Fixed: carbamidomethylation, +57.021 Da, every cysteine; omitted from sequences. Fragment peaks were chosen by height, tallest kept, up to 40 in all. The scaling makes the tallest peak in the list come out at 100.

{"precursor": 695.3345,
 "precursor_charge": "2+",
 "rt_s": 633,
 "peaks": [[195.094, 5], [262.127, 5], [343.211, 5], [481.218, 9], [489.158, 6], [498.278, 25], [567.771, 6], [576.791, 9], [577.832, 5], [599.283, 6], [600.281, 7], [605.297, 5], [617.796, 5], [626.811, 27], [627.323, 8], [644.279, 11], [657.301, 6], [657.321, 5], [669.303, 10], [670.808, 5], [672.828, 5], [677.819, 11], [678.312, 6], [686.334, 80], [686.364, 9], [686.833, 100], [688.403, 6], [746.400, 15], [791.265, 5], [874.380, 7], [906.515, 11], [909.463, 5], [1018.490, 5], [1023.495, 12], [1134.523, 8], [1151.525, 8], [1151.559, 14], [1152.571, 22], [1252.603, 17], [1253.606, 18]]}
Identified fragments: no ion series assigned
Putative peptide: no reliable match
Measured neutral mass: 1388.654 Da

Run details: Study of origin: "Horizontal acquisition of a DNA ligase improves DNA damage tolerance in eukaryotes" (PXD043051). Source organism: Adineta vaga. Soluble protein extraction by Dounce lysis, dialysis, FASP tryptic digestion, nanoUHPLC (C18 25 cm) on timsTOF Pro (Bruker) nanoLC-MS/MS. Sample conditions: material: whole animal soluble protein extract. Digestion was done with trypsin. Instrument | timsTOF Pro.